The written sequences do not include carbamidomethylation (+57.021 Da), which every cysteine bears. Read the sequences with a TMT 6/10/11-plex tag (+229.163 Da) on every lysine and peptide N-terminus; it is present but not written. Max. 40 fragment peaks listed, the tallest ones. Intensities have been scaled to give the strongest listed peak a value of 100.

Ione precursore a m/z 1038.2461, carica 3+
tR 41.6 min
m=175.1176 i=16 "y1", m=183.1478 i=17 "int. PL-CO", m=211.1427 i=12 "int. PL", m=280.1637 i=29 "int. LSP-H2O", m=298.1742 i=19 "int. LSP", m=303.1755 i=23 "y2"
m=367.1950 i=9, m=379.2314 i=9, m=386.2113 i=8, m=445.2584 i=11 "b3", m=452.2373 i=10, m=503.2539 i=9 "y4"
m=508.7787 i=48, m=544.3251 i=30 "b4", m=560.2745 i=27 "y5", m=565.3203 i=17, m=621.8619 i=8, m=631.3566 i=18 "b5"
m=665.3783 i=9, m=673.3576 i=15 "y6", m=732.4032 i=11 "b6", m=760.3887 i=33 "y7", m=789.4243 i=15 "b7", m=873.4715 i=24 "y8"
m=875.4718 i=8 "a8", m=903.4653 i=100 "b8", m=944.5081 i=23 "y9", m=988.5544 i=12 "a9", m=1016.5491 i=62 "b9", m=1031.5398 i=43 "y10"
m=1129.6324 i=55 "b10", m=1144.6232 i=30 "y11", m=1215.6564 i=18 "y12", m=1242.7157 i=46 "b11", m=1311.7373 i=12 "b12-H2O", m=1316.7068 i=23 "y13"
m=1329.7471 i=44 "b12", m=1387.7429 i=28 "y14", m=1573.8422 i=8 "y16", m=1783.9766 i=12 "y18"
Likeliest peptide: SGAVSTGNILLSPLSVATALSALSLGAEQR (confidence 0.99)
Molecular formula: C132[13C]4H235N36[15N]O45; Calculated monoisotopic mass: 3111.7342 Da; Share of listed intensity explained: 88%; Bonds covered: 24 of 29; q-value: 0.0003; Precursor neutral mass: 3111.716 Da

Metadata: Peptides were generated by digestion with trypsin. Peptides were fragmented with HCD.